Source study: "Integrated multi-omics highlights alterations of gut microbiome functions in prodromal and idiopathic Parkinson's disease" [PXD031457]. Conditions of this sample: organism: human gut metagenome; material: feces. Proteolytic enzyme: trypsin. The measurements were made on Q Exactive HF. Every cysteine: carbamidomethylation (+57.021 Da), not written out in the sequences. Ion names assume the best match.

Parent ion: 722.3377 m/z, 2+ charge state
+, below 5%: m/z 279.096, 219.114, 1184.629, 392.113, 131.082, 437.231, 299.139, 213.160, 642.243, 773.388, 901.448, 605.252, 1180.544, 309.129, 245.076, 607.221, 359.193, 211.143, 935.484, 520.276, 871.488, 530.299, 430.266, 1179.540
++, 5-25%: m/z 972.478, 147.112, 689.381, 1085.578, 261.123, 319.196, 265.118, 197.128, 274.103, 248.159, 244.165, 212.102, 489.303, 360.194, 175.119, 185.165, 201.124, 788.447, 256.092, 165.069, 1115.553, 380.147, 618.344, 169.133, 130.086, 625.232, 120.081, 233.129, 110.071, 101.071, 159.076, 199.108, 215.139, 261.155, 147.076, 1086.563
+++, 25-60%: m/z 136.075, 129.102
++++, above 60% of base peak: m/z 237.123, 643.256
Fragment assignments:
y1 +K	147.112
y2 +T	248.159
y3 +A	319.196
y5 +GL	489.303
y6 +E	618.344
y7 +A	689.381
y8 +V	788.447
y9 +M[Oxidation]	935.484
y11 +DE	1179.540
b2 +TY	265.118
b3 +D	380.147
y1-H2O	129.102
y1-NH3	130.086
y9-CH4SO	871.488
y11-CH4SO	1115.553
a2	237.123
int DEM[Oxidation]	392.113
imm. Y	136.075
y11 13C	1180.544
Proposed sequence: TYDEM[Oxidation]VAEGLATK - secure, 99%
Intensity explained: 44%